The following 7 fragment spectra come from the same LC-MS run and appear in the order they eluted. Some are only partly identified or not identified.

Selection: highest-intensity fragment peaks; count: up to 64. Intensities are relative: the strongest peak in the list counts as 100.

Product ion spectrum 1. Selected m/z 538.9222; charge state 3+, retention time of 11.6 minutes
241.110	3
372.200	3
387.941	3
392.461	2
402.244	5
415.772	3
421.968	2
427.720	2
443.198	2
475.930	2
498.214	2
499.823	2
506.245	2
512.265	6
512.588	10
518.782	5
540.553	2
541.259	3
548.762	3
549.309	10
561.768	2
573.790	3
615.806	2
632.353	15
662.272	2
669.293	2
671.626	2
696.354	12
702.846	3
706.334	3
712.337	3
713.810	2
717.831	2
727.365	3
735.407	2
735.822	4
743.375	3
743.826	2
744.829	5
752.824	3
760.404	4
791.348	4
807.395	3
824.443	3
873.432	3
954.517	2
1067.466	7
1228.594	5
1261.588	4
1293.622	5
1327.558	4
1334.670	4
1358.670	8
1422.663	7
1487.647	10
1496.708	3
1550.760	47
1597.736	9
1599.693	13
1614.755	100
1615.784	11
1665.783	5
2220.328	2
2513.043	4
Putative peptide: KEEEM(+15.99)KQM(+15.99)FVQR
Confidence in the match: 0.90
What each peak is: {"y3": 402.24, "b4-18": 498.21, "y4": 549.31, "y5": 696.35, "y11^2+": 743.83, "y6-64": 760.40, "b6": 791.35, "y6-17": 807.40, "y9": 1228.59, "y10-64": 1293.62, "b11-18": 1422.66, "prec": 1614.76}

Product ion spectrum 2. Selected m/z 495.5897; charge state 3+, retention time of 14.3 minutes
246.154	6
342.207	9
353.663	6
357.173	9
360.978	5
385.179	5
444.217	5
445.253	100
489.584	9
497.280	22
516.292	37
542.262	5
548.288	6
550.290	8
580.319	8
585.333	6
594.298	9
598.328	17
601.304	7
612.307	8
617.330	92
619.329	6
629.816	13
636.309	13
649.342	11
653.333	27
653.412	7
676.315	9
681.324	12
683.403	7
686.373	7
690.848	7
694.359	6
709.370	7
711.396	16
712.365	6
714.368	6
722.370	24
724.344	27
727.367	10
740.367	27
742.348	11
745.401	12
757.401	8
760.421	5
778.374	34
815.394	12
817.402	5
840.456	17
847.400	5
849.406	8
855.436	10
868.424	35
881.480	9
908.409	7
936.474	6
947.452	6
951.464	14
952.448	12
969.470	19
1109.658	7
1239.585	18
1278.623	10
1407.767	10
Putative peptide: NLRPGDSQTAAQAR
Confidence in the match: 0.99
What each peak is: {"y2": 246.15, "y4": 445.25, "prec-18^3+": 489.58, "y5": 516.29, "y11-18^2+": 542.26, "y6": 617.33, "b6-17": 636.31, "b6": 653.33, "b7-18": 722.37, "b7": 740.37, "y7": 745.40, "y8-17": 815.39, "b8": 868.42, "y9": 947.45, "b9-18": 951.46, "b9-17": 952.45, "b9": 969.47, "b12": 1239.59}

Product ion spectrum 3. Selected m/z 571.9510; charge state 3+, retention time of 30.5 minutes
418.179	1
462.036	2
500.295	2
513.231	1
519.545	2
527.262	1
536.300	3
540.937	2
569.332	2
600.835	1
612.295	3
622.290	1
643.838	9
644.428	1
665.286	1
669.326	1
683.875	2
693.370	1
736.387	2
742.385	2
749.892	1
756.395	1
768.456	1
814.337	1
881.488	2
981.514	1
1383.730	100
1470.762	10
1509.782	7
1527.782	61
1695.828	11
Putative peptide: GEGSPSEATRLPTQGAR
Confidence in the match: 0.90
What each peak is: {"y12^2+": 643.84, "y8-17": 881.49, "y13": 1383.73, "y14": 1470.76, "y15-18": 1509.78, "y15": 1527.78}

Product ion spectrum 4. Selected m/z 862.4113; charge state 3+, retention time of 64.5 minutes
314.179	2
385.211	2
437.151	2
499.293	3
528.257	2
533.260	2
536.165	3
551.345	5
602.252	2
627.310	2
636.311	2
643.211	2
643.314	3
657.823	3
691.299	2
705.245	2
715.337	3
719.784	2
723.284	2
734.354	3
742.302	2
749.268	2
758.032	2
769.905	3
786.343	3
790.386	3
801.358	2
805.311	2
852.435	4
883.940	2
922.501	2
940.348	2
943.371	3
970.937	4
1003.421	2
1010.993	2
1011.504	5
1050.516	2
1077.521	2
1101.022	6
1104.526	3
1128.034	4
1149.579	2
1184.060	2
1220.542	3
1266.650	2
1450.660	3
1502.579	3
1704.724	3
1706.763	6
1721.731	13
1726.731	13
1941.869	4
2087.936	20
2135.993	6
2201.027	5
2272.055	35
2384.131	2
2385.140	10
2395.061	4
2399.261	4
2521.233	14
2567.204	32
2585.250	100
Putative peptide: EAIAIFM(+15.99)EHSFKDENQEFQKK
Confidence in the match: 0.90
What each peak is: {"y15^2+": 970.94, "y8": 1050.52, "y17^2+": 1101.02, "y19-18^2+": 1184.06, "y16": 2087.94, "y17": 2201.03, "y18": 2272.06, "y19": 2385.14}

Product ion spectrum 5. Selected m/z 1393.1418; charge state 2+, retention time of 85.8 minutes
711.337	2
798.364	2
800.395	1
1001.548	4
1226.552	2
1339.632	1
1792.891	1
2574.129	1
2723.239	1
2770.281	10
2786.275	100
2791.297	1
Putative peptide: VLSAM(+15.99)INSNDDNGVLAGNWSGTYTGGR
Confidence in the match: 0.60
What each peak is: {"y7": 711.34, "y8": 798.36, "y12": 1226.55, "y13": 1339.63}

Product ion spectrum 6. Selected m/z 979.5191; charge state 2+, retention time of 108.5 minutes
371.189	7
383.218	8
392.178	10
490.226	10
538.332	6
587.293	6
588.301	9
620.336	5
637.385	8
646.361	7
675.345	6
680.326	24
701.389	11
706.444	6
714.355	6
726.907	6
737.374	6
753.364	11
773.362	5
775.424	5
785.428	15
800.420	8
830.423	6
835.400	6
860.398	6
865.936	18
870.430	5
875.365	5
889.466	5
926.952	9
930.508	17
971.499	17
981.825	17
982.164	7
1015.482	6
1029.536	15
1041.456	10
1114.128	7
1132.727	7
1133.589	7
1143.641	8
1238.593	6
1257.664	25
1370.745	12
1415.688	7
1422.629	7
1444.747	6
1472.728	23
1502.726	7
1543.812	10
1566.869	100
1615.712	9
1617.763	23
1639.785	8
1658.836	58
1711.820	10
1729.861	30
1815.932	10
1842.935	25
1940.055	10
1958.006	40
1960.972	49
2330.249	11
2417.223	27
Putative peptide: DLYPVINGGVPETTELLK
Confidence in the match: 0.90
What each peak is: {"b3": 392.18, "b5": 588.30, "y12-18^2+": 620.34, "b6": 701.39, "y14-17^2+": 726.91, "y15-17^2+": 775.42, "y8": 930.51, "y11": 1143.64, "y12": 1257.66, "y13": 1370.75, "y15": 1566.87}

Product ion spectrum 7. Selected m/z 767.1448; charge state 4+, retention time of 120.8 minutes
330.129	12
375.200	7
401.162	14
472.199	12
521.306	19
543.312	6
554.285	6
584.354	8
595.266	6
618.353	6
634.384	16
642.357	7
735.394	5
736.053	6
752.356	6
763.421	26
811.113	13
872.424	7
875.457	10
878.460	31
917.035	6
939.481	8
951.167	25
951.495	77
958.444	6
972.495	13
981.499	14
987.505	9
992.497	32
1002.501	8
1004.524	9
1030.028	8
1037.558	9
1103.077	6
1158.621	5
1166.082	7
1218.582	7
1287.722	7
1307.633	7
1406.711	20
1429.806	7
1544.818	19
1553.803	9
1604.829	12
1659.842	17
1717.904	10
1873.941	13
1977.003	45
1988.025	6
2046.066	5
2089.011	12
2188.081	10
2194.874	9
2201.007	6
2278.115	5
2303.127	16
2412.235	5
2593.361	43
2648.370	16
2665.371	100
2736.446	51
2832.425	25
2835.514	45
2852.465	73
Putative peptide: DVDAAYLNKVELEAKVDSLNDEINFLK
Confidence in the match: 0.99
What each peak is: {"b3": 330.13, "internal INF": 375.20, "b4": 401.16, "b5": 472.20, "y4": 521.31, "y5": 634.38, "y19^3+": 735.39, "y6": 763.42, "y21^3+": 811.11, "y7": 878.46, "y25^3+": 951.17, "y25^3+ 13C": 951.50, "b9-18": 972.50, "y8": 992.50, "y18-17^2+": 1030.03, "b19^2+": 1037.56, "b11": 1218.58, "y11": 1307.63, "y12": 1406.71, "b15": 1659.84, "b17": 1873.94, "y17": 1977.00, "b20": 2188.08, "b21": 2303.13, "y23-17": 2648.37, "y23": 2665.37, "y24": 2736.45}

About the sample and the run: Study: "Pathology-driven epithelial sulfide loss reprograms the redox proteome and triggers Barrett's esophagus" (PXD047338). Sample organism: Homo sapiens. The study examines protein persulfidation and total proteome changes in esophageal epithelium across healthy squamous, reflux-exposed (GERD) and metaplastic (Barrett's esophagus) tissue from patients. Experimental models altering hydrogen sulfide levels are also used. The sample: material: esophageal biopsy. Proteins were cut into peptides with trypsin. The experiment used timsTOF Pro 2 as its mass spectrometer.